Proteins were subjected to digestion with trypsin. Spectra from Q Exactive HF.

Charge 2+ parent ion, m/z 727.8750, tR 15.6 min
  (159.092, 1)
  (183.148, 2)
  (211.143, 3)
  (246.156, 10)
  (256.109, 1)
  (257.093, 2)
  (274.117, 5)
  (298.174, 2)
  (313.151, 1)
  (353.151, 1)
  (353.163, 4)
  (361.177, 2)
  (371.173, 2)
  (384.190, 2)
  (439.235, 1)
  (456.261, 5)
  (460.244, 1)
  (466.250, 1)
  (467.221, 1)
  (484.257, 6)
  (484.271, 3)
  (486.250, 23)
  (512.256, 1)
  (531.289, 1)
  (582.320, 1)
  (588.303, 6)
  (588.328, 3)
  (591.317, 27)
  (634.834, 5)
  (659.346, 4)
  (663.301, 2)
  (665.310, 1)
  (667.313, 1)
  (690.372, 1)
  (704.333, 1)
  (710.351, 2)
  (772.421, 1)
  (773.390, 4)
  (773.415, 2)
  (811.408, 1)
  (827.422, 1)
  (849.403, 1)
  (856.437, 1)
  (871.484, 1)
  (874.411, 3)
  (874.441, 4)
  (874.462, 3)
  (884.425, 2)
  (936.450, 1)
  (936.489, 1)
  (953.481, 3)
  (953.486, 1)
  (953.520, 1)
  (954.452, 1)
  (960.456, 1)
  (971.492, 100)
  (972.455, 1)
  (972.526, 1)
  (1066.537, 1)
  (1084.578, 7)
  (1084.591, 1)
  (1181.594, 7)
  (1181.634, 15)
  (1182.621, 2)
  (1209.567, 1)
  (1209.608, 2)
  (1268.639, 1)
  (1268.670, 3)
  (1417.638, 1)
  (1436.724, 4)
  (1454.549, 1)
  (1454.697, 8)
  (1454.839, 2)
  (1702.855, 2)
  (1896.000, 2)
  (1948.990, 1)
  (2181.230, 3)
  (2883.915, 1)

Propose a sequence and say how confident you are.
- WSPLPTNAGAVDAR | 99%

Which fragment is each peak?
{"159.092": "immonium W", "183.148": "int. PL-CO", "211.143": "int. PL", "246.156": "y2", "256.109": "b2-H2O", "274.117": "b2", "313.151": "int. PTN", "353.163": "b3-H2O", "371.173": "b3", "384.190": "int. PTNA", "456.261": "a4", "466.250": "b4-H2O", "484.257": "b4", "486.250": "y10^2", "531.289": "y5", "582.320": "y12-H2O^2", "591.317": "y12^2", "634.834": "y13^2", "659.346": "y7", "773.390": "y8", "856.437": "y9-H2O", "874.441": "y9", "953.481": "y10-H2O", "971.492": "y10", "1084.578": "y11", "1181.634": "y12", "1268.670": "y13"}

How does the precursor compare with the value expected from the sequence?
Referenced to the computed m/z of 727.8730, the error is +2.8 ppm.

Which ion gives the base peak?
m/z 971.492 is y10: the last 10 residues (PTNAGAVDAR), charge 1+.

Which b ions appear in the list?
b2, b3 and b4.

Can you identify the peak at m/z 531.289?
That peak, m/z 531.289, is y5: the last 5 residues (AVDAR), charge 1+.